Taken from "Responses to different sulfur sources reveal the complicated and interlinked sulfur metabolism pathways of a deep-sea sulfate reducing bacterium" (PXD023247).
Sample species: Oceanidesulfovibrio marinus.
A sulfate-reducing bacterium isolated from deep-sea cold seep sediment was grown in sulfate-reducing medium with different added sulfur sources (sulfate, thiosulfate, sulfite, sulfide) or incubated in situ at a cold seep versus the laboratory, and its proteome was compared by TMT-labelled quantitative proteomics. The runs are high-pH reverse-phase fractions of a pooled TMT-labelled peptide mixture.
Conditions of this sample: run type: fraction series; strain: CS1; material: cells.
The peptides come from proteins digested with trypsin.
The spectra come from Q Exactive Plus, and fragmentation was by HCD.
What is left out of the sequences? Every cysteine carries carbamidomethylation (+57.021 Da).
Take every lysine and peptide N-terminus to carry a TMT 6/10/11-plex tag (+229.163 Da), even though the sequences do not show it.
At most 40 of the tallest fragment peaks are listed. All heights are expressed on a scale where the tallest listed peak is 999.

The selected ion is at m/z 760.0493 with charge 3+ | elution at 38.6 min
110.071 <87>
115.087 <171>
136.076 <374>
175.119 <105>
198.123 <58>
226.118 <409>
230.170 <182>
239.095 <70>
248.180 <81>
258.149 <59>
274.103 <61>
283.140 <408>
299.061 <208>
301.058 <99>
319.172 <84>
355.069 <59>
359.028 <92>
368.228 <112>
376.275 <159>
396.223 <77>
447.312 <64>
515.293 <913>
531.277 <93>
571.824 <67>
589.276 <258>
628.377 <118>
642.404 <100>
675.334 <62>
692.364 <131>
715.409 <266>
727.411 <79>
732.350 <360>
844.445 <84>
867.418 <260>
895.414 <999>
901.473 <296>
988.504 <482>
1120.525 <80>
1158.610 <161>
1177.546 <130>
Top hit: WDGSGYPQGLSGESIPVSGR
Est. probability: 0.99
Next best: none close
Modifications: only the fixed ones
Monoisotopic mass: 2277.1229 Da
Mass error: +1.4 ppm
Cleavages seen: 14 of 19
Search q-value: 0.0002
From protein: Response regulator (DQK91_14390, A0A6P1ZDE0)
Position in protein: 272-291
Protein's organism: Oceanidesulfovibrio marinus
Precursor neutral mass: 2277.126 Da
What each peak is:
110.071 <87> unassigned
115.087 <171> unassigned
136.076 <374> immonium Y
175.119 <105> y1
198.123 <58> internal PQ-CO
226.118 <409> internal PQ
230.170 <182> intact tag
239.095 <70> unassigned
248.180 <81> unassigned
258.149 <59> y5++
274.103 <61> internal SGE
283.140 <408> internal PQG
299.061 <208> unassigned
301.058 <99> unassigned
319.172 <84> y3
355.069 <59> unassigned
359.028 <92> unassigned
368.228 <112> unassigned
376.275 <159> unassigned
396.223 <77> internal PQGL
447.312 <64> unassigned
515.293 <913> y5
531.277 <93> b2
571.824 <67> unassigned
589.276 <258> unassigned
628.377 <118> y6
642.404 <100> unassigned
675.334 <62> b4
692.364 <131> y14++
715.409 <266> y7
727.411 <79> unassigned
732.350 <360> b5
844.445 <84> y8
867.418 <260> a6
895.414 <999> b6
901.473 <296> y9
988.504 <482> y10
1120.525 <80> b8
1158.610 <161> y12
1177.546 <130> b9